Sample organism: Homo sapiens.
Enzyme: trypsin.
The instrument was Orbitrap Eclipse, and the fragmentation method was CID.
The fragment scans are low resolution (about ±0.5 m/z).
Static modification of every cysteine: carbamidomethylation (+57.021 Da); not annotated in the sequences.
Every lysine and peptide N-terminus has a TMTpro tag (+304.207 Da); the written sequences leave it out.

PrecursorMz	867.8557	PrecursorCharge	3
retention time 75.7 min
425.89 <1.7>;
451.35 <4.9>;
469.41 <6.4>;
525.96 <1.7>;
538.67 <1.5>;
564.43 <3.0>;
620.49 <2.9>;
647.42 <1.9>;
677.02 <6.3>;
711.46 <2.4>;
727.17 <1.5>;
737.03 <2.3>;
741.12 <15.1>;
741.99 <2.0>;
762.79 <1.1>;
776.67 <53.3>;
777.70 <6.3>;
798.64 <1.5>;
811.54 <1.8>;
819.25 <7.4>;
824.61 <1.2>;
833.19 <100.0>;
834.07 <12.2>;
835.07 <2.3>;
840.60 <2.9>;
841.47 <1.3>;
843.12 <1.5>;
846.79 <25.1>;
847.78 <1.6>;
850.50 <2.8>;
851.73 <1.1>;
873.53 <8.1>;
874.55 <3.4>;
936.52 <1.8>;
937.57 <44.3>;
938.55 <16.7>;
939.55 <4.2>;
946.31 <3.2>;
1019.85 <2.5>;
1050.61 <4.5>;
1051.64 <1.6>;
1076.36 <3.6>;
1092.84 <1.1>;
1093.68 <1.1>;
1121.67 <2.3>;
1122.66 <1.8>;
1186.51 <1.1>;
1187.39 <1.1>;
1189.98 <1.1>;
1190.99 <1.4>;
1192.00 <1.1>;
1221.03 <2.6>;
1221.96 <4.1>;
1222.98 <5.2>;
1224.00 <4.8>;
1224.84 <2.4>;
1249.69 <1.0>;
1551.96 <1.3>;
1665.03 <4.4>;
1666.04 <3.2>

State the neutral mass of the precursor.
Take the m/z, subtract 1.00728, multiply what remains by 3, and you get 2600.545 Da.

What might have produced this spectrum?
LKPEYLQALPEM[Oxidation]LK 99%

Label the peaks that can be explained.
y1 at 451.35 | y5^2+ at 469.41 | y2 at 564.43 | b5^2+ at 620.49 | b6^2+ at 677.02 | y3 at 711.46 | b7^2+ at 741.12 | b8^2+ at 776.67 | b9^2+ at 833.19 | y4 at 840.60 | y4 iso1 at 841.47 | b2 at 850.50 | y5 at 937.57 | y5 iso1 at 938.55 | b11^2+ at 946.31 | b12^2+ at 1019.85 | y6 at 1050.61 | y6 iso1 at 1051.64 | b13^2+ at 1076.36 | y7 at 1121.67 | y7 iso1 at 1122.66 | y8 at 1249.69 | b8 at 1551.96 | b9 at 1665.03 | b9 iso1 at 1666.04

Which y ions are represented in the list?
y1, y2, y3, y4, y5, y6, y7 and y8.

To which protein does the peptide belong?
Glutathione S-transferase Mu 2 (GSTM2, P28161), residues 123 to 136.

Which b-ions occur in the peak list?
b2, b5, b6, b7, b8, b9, b11, b12 and b13.